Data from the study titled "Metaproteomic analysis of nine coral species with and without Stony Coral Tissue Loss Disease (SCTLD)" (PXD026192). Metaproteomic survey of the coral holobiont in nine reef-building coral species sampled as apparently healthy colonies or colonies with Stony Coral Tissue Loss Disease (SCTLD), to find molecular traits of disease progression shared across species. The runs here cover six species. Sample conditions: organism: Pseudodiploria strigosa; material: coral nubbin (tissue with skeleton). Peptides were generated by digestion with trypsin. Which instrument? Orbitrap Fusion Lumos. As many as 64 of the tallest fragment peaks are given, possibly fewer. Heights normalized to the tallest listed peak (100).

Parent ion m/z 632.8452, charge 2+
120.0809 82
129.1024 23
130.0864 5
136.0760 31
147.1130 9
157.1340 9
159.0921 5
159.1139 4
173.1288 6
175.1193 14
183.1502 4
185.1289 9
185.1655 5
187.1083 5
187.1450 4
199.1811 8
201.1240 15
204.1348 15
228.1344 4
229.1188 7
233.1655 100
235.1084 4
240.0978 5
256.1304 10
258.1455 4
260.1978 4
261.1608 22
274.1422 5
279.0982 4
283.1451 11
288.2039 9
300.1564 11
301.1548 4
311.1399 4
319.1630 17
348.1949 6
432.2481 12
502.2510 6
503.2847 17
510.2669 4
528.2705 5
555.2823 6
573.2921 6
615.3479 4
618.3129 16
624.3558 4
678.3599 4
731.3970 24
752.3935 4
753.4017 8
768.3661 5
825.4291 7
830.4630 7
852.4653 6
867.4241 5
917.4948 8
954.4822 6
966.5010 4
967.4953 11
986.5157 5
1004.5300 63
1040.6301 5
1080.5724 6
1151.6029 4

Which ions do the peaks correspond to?
120.0809 = Imm-F; 129.1024 = y1-H2O; 130.0864 = y1-NH3; 147.1130 = y1; 187.1083 = y2-NH3; 204.1348 = y2; 300.1564 = int. LDA; 301.1548 = y3-H2O; 319.1630 = y3; 348.1949 = b3; 432.2481 = y4; 503.2847 = y5; 618.3129 = y6; 731.3970 = y7; 830.4630 = y8; 917.4948 = y9

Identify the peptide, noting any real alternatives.
FVTSVLDALN[Deamidated]GK
Reliability: high

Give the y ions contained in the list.
y1, y2, y3, y4, y5, y6, y7, y8 and y9.

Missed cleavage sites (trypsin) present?
None were missed.

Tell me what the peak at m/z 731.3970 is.
What appears at m/z 731.3970 is y7, namely the last 7 residues (LDALNGK), charge 1+.